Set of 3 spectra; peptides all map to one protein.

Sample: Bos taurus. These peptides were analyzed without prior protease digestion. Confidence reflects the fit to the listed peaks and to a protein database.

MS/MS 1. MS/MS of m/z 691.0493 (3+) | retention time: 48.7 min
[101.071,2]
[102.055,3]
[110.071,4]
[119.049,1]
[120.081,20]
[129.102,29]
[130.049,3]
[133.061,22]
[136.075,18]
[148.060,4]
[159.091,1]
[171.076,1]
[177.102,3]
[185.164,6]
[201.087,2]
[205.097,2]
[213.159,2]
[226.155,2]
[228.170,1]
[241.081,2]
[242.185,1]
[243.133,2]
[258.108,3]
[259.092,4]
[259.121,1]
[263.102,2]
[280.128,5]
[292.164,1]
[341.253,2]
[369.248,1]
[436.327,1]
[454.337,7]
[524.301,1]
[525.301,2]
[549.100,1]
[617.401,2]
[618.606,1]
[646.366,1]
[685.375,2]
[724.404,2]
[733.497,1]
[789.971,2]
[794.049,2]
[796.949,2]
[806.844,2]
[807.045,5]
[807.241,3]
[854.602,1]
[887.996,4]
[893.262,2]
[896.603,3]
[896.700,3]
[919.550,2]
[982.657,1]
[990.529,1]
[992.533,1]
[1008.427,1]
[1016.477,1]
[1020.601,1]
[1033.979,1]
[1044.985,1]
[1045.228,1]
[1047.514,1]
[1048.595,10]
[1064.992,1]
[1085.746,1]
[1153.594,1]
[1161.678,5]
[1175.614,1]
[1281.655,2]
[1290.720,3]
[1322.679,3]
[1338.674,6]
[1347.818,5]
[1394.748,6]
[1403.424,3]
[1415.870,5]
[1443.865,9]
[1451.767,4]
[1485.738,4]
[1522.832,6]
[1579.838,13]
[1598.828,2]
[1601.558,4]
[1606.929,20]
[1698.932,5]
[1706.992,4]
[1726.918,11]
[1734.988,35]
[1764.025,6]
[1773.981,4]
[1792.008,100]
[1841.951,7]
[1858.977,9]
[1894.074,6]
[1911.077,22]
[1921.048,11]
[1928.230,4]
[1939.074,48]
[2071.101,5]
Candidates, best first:
#1 LVKIYKSDGIRGLYQGFN (confidence 99%)
Matched peaks:
mz,ion
133.061,y1
280.128,y2
1858.977,y16
213.159,b2
341.253,b3
454.337,b4
617.401,b5
1443.865,b13
1606.929,b14
1734.988,b15
1792.008,b16
1939.074,b17
263.102,y2-NH3
1841.951,y16-NH3
436.327,b4-H2O
887.996,b16-NH3++
185.164,a2
1415.870,a13
1706.992,a15
1911.077,a17
685.375,prec-NH3+++
177.102,internal GF-CO
205.097,internal GF
228.170,internal VK
242.185,internal KI
292.164,internal YK
101.071,imm(Q)
120.081,imm(F)
136.075,imm(Y)

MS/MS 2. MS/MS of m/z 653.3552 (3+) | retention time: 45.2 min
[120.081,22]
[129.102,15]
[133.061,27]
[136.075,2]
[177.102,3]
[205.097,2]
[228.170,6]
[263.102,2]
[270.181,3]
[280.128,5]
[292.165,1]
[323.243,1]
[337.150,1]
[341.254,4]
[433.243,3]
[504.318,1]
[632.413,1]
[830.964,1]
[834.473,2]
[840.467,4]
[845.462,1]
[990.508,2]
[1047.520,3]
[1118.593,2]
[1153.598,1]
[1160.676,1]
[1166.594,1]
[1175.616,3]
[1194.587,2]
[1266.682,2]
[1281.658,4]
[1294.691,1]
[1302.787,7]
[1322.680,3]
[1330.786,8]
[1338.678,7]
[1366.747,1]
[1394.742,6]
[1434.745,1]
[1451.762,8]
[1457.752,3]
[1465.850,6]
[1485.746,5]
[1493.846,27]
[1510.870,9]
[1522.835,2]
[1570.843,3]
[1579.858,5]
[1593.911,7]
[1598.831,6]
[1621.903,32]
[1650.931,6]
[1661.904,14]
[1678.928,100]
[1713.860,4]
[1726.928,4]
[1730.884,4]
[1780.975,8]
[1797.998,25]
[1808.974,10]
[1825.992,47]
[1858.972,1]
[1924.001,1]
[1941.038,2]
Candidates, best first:
#1 VKIYKSDGIRGLYQGFN (confidence 99%)
Matched peaks:
mz,ion
133.061,y1
280.128,y2
337.150,y3
1730.884,y15
1858.972,y16
228.170,b2
341.254,b3
504.318,b4
632.413,b5
834.473,b7
1160.676,b10
1330.786,b12
1493.846,b13
1621.903,b14
1678.928,b15
1825.992,b16
263.102,y2-NH3
1713.860,y15-NH3
323.243,b3-H2O
1661.904,b15-NH3
830.964,b15-H2O++
1808.974,b16-NH3
1302.787,a12
1465.850,a13
1593.911,a14
1650.931,a15
1797.998,a16
177.102,internal GF-CO
205.097,internal GF
292.165,internal YK
120.081,imm(F)
136.075,imm(Y)

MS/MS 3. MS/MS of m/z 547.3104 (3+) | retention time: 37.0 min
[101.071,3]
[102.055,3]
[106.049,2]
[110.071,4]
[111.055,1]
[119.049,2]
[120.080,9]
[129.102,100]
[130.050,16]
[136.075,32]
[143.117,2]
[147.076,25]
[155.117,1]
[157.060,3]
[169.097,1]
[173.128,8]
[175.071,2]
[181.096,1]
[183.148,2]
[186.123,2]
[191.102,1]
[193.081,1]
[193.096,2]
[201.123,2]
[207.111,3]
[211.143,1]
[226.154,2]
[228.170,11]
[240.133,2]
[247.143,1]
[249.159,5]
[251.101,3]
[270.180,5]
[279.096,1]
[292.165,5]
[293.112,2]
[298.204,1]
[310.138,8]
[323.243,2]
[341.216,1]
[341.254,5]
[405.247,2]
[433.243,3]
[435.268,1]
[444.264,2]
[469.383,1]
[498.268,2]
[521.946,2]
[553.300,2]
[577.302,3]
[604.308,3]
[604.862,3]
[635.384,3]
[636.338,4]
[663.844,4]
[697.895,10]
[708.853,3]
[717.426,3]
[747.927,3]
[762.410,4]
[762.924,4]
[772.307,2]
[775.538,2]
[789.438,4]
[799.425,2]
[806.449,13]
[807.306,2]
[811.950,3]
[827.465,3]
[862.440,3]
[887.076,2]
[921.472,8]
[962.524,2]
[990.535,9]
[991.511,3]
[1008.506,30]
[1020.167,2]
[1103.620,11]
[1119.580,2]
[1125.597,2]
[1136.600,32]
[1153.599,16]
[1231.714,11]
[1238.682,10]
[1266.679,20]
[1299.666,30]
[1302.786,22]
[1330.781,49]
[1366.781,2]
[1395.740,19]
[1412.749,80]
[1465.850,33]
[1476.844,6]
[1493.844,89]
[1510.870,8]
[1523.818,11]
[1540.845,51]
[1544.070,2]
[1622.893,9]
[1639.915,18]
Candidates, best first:
#1 VKIYKSDGIRGLYQ (confidence 99%)
Matched peaks:
mz,ion
147.076,y1
310.138,y2
636.338,y5
806.449,y7
921.472,y8
1008.506,y9
1136.600,y10
1299.666,y11
1412.749,y12
1540.845,y13
228.170,b2
341.254,b3
1330.781,b12
1493.844,b13
130.050,y1-NH3
293.112,y2-NH3
1119.580,y10-NH3
1523.818,y13-NH3
762.410,y13-NH3++
211.143,b2-NH3
323.243,b3-H2O
1302.786,a12
1465.850,a13
1639.915,prec
292.165,internal YK
405.247,internal KIY
101.071,imm(Q)
136.075,imm(Y)

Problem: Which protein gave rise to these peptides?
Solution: ADP/ATP translocase 2 (SLC25A5, Q8SQH5).

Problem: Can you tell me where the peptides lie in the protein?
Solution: LVKIYKSDGIRGLYQGFN (161-178), VKIYKSDGIRGLYQ (162-175), VKIYKSDGIRGLYQGFN (162-178).

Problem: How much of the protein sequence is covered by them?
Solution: The covered part amounts to 18 of 298 residues (6%).